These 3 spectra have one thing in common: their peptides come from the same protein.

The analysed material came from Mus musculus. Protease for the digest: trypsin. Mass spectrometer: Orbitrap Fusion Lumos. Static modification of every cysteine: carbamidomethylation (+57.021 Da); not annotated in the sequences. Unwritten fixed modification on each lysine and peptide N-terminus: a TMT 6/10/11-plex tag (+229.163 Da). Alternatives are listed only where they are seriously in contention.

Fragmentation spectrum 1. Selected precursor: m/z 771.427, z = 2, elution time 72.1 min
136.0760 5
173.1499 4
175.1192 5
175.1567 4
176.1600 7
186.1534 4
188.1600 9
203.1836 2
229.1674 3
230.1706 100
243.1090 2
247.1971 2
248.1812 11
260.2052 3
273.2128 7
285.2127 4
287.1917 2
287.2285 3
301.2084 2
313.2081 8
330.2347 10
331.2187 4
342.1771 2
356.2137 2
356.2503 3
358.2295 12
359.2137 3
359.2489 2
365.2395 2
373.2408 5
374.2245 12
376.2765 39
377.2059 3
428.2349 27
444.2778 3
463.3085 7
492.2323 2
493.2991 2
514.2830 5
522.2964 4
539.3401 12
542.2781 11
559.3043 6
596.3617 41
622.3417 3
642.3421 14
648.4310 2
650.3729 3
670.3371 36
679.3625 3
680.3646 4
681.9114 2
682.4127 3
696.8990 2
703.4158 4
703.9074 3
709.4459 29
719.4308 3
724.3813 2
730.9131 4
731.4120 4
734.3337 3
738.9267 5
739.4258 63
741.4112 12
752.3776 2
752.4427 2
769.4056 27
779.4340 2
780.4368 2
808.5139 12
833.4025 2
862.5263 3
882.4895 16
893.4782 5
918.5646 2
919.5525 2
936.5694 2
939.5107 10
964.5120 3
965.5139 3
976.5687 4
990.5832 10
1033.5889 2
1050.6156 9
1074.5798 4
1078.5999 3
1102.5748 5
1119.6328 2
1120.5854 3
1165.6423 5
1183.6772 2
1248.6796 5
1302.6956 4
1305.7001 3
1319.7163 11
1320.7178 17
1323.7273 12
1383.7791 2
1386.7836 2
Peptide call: M[Oxidation]DNQVLGYK
Estimated probability: 0.99
Peak identities:
m/z 136.0760: immonium Y
m/z 230.1706: cleaved tag
m/z 342.1771: NQV internal
m/z 359.2489: y1-NH3
m/z 376.2765: y1
m/z 377.2059: b1
m/z 428.2349: b2-CH4SO
m/z 492.2323: b2
m/z 539.3401: y2
m/z 542.2781: b3-CH4SO
m/z 596.3617: y3
m/z 670.3371: b4-CH4SO
m/z 709.4459: y4
m/z 734.3337: b4
m/z 739.4258: prec-CH4SO^2
m/z 769.4056: b5-CH4SO
m/z 808.5139: y5
m/z 833.4025: b5
m/z 882.4895: b6-CH4SO
m/z 919.5525: y6-NH3
m/z 936.5694: y6
m/z 939.5107: b7-CH4SO
m/z 1033.5889: y7-NH3
m/z 1050.6156: y7
m/z 1102.5748: b8-CH4SO
m/z 1165.6423: y8

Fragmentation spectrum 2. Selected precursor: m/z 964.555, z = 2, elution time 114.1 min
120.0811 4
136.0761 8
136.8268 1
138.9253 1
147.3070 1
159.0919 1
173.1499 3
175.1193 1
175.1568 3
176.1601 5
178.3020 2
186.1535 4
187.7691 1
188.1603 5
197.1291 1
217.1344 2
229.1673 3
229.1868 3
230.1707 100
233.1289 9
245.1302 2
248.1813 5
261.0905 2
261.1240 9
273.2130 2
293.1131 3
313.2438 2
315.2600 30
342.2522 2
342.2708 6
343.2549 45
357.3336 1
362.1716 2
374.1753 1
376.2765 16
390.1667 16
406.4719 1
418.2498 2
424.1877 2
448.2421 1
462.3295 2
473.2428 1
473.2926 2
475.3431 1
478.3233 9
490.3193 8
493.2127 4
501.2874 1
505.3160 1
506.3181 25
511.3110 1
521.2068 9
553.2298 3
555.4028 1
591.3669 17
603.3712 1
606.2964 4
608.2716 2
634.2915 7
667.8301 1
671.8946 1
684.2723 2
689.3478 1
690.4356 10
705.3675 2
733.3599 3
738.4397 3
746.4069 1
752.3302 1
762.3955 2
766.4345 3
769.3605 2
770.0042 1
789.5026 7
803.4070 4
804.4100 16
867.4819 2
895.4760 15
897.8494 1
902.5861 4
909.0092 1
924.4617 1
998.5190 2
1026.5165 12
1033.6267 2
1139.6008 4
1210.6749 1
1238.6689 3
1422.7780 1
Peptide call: IYPYEMLVVTNK
Estimated probability: 0.99
Peak identities:
m/z 136.0761: immonium Y
m/z 230.1707: cleaved tag
m/z 233.1289: YP-CO internal
m/z 245.1302: ML internal
m/z 261.0905: EM internal
m/z 261.1240: YP internal
m/z 293.1131: YE internal
m/z 315.2600: a1
m/z 343.2549: b1
m/z 374.1753: EML internal
m/z 376.2765: y1
m/z 390.1667: PYE internal
m/z 424.1877: YPY internal
m/z 473.2428: EMLV internal
m/z 473.2926: y2-NH3
m/z 478.3233: a2
m/z 490.3193: y2
m/z 506.3181: b2
m/z 521.2068: PYEM internal
m/z 553.2298: YPYE internal
m/z 591.3669: y3
m/z 603.3712: b3
m/z 634.2915: PYEML internal
m/z 690.4356: y4
m/z 733.3599: PYEMLV internal
m/z 738.4397: a4
m/z 766.4345: b4
m/z 789.5026: y5
m/z 867.4819: a5
m/z 895.4760: b5
m/z 902.5861: y6
m/z 998.5190: a6
m/z 1026.5165: b6
m/z 1033.6267: y7
m/z 1139.6008: b7
m/z 1210.6749: a8
m/z 1238.6689: b8
m/z 1422.7780: y10

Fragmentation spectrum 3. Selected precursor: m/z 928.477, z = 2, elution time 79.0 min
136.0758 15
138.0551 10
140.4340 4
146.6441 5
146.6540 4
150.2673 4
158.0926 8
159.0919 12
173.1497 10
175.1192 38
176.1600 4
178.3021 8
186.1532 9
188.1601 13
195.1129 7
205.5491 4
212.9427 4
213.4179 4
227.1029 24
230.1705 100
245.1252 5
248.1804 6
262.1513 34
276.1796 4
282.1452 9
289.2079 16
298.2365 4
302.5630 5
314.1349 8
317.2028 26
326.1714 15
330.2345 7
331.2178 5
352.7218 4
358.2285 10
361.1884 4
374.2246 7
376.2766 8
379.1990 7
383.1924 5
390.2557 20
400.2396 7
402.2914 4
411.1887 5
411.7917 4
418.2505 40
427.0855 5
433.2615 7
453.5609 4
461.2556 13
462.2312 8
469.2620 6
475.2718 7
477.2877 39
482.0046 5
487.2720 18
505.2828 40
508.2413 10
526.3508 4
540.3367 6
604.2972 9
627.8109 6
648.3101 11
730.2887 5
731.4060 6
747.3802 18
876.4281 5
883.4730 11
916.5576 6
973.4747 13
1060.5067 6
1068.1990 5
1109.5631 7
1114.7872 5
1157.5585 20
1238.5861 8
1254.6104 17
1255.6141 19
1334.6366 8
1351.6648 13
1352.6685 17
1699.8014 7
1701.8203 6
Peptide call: STSPPPSPEVWAESR
Estimated probability: 0.99
Peak identities:
m/z 158.0926: y1-NH3
m/z 159.0919: immonium W
m/z 175.1192: y1
m/z 195.1129: PP internal
m/z 227.1029: PE internal
m/z 230.1705: cleaved tag
m/z 245.1252: y2-NH3
m/z 262.1513: y2
m/z 282.1452: SPP internal
m/z 289.2079: a1
m/z 314.1349: SPE internal
m/z 317.2028: b1
m/z 326.1714: PEV internal
m/z 379.1990: SPPP internal
m/z 383.1924: TSPP internal
m/z 390.2557: a2
m/z 400.2396: b2-H2O
m/z 411.1887: PSPE internal
m/z 418.2505: b2
m/z 462.2312: y4
m/z 477.2877: a3
m/z 487.2720: b3-H2O
m/z 505.2828: b3
m/z 508.2413: PPSPE internal
m/z 627.8109: y11^2
m/z 648.3101: y5
m/z 747.3802: y6
m/z 876.4281: y7
m/z 883.4730: b7
m/z 973.4747: y8
m/z 1060.5067: y9
m/z 1109.5631: b9
m/z 1157.5585: y10
m/z 1254.6104: y11
m/z 1255.6141: y11 13C
m/z 1334.6366: y12-NH3
m/z 1351.6648: y12
m/z 1352.6685: y12 13C

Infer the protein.
Dematin (Dmtn, Q9WV69).

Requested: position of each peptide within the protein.
MDNQVLGYK (34-42), STSPPPSPEVWAESR (90-104), IYPYEMLVVTNK (342-353).

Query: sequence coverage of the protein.
36 of its 405 residues (9%).